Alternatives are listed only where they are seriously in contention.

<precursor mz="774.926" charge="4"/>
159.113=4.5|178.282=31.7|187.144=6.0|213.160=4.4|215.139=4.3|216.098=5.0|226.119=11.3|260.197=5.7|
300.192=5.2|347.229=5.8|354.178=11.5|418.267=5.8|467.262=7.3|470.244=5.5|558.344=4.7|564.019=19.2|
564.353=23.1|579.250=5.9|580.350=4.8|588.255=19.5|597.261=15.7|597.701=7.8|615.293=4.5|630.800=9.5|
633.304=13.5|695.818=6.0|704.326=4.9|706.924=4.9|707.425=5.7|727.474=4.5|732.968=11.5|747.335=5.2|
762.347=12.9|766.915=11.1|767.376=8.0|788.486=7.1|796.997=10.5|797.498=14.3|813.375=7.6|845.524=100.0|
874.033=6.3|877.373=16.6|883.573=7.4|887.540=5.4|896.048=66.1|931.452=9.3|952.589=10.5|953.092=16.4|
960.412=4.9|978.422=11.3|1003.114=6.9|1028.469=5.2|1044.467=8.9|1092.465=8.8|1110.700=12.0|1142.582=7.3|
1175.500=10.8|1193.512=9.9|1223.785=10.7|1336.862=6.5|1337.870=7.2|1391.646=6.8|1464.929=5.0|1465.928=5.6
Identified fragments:
ion	m/z
y2	260.197
y3	347.229
y4	418.267
y7	727.474
y8	883.573
y10	1110.700
y11	1223.785
y12	1336.862
y13	1464.929
y13²⁺	732.968
y14²⁺	796.997
y15²⁺	845.524
y15³⁺	564.019
y16²⁺	896.048
y16³⁺	597.701
y17²⁺	952.589
y19³⁺	707.425
b5	633.304
b10	1193.512
b10²⁺	597.261
b12²⁺	704.326
y14-NH3²⁺	788.486
y16-NH3²⁺	887.540
b5-H2O	615.293
b8-NH3	960.412
b10-H2O	1175.500
b10-H2O²⁺	588.255
b12-NH3²⁺	695.818
int(IT-CO)	187.144
int(VI)	213.160
int(IT)	215.139
int(PQ)	226.119
int(PQQ)	354.178
int(PQQL)	467.262
int(PQQLI)	580.350
y15³⁺ 13C	564.353
y14²⁺ 13C	797.498
y17²⁺ 13C	953.092
y12 13C	1337.870
y13 13C	1465.928
Candidate: ERM[Oxidation]SIQDTESITPQQLINIRPVIASIK
Conf.: 99%
Modified residues: oxidation on M3; Molecular formula: C133H230N38O44S; Monoisotopic mass: 3095.6649 Da; Bond coverage: 15 of 26; Neutral mass: 3095.675 Da

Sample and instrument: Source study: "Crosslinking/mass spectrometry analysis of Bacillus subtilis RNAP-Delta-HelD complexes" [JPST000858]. Sample details: organism: Bacillus subtilis; material: purified RNA polymerase complex; genotype: RNAP from helD and rpoE (delta) deletion strain; treatment: delta added; extract: unfractionated digest (10%). Proteolysis was carried out with trypsin. The measurements were made on Orbitrap Fusion Lumos.